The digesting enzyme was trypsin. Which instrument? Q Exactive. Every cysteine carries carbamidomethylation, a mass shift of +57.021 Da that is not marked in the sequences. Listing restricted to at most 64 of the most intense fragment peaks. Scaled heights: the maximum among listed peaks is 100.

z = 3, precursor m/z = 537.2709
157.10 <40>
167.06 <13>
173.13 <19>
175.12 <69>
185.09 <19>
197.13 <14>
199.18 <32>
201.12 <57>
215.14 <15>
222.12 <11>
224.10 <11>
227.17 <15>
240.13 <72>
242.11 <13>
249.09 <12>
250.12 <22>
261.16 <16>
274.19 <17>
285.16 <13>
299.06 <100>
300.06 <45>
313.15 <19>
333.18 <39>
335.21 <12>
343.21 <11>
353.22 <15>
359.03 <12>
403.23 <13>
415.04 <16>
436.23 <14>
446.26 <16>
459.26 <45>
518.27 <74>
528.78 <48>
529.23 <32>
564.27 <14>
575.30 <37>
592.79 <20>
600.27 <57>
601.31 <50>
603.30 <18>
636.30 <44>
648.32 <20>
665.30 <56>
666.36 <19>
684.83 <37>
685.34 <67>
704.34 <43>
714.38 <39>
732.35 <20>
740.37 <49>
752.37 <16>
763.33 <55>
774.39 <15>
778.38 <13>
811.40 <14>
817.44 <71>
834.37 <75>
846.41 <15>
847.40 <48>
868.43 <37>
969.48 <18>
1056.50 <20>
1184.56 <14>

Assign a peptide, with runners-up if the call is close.
AAVPSGASTGAHEAVER (secure, 99%)

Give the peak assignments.
175.12 (y1+) | 403.23 (y3+) | 603.30 (y5+) | 740.37 (y6+) | 811.40 (y7+) | 868.43 (y8+) | 969.48 (y9+) | 1056.50 (y10+) | 564.27 (y11++) | 1184.56 (y12+) | 592.79 (y12++) | 636.30 (y13++) | 684.83 (y14++)

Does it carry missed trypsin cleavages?
Missed cleavages: none.

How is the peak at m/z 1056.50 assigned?
At m/z 1056.50 the ion is y10+, which denotes the last 10 residues (STGAHEAVER), charge 1+.

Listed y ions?
y1, y3, y5, y6, y7, y8, y9, y10, y11, y12, y13 and y14.